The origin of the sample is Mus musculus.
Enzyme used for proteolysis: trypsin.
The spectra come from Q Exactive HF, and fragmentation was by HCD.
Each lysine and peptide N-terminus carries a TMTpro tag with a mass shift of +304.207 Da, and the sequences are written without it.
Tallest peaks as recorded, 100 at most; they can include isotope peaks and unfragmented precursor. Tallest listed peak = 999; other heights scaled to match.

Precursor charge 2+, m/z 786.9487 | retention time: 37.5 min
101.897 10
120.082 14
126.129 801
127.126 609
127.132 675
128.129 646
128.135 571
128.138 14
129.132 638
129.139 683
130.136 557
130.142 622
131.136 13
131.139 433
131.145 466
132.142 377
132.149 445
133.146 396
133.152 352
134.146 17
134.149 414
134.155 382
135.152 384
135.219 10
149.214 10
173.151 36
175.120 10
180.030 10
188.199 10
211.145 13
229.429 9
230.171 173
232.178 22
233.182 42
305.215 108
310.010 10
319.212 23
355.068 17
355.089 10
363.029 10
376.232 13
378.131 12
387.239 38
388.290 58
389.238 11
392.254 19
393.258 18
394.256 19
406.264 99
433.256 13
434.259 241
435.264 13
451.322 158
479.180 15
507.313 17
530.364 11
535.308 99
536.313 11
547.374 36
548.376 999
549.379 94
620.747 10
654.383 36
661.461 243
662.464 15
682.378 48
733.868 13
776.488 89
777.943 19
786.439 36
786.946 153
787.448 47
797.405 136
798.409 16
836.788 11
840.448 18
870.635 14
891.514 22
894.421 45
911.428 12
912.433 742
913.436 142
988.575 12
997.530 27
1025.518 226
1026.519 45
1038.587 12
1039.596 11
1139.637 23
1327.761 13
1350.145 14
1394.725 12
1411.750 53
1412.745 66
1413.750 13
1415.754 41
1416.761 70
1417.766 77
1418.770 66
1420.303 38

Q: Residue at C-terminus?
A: Lysine, K.

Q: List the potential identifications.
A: ETFDDLPK - firm

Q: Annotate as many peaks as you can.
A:
ion	m/z
y1	451.32
y2	548.38
y3	661.46
y4	776.49
y5	891.51
y6	1038.59
y7	1139.64
b1	434.26
b2	535.31
b3	682.38
b4	797.41
b5	912.43
b6	1025.52
y2-H2O	530.36
b5-H2O	894.42
a1	406.26
a2	507.31
a3	654.38
precursor-H2O(2+)	777.94
precursor(2+)	786.95
int LP	211.15
int FDD	378.13
int TFDD	479.18
Imm-F	120.08
cleaved tag	305.22
tag reporter	126.13
tag reporter	127.13
tag reporter	127.13
tag reporter	128.13
tag reporter	128.14
tag reporter	128.14
tag reporter	129.13
tag reporter	129.14
tag reporter	130.14
tag reporter	130.14
tag reporter	131.14
tag reporter	131.14
tag reporter	131.15
tag reporter	132.14
tag reporter	132.15
tag reporter	133.15
tag reporter	133.15
tag reporter	134.15
tag reporter	134.15
tag reporter	134.16
tag reporter	135.15
b1 isotope	435.26
b2 isotope	536.31
y2 isotope	549.38
y3 isotope	662.46
precursor(2+) isotope	787.45
b4 isotope	798.41
b5 isotope	913.44
b6 isotope	1026.52
y6 isotope	1039.60